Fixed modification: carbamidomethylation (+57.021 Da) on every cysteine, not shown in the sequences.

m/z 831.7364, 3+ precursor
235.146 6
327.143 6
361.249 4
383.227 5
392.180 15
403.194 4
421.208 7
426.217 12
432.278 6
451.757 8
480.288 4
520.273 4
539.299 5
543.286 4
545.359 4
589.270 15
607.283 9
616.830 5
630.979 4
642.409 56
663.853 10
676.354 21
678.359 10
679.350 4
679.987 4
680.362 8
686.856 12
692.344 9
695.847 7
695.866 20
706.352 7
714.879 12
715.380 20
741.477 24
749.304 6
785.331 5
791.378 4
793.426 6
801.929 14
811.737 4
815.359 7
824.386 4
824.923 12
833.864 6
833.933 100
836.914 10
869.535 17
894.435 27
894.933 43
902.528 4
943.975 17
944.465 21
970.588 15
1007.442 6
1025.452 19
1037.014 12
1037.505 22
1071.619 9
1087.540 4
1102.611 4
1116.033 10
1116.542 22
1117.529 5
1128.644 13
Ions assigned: 426.217 (y3 +NHR), 539.299 (y4 +L), 676.354 (y5 +H), 902.528 (y7 +LI), 1102.611 (y9 +AE), 680.362 (y12^2+ +EGA), 836.914 (y15^2+ +GQQ), 894.435 (y16^2+ +N[Deamidated]), 943.975 (y17^2+ +V), 1037.014 (y18^2+ +W), 1087.540 (y19^2+ +T), 1116.033 (y20^2+ +G), 421.208 (b4), 607.283 (b5 +W), 706.352 (b6 +V), 543.286 (y9-NH3^2+), 403.194 (b4-H2O), 589.270 (b5-H2O), 235.146 (a2), 678.359 (a6), 894.933 (y16^2+ 13C), 1116.542 (y20^2+ 13C)
Potential peptides:
1. YVGTWVN[Deamidated]GQQEGAAELIHLNHR (prob. 0.95)
PTMs: deamidation on N7; Molecular formula: C110H165N33O34; Monoisotopic mass: 2492.2197 Da; Precursor error: -12.9 ppm; Explained intensity: 33%

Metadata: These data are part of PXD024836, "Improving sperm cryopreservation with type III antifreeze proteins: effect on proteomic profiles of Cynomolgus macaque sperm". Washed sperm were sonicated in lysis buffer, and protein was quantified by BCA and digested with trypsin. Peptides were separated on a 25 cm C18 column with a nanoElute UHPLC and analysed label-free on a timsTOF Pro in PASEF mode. Recorded for this sample: organism: Macaca fascicularis; material: sperm. The digestion used trypsin. Measured on timsTOF Pro.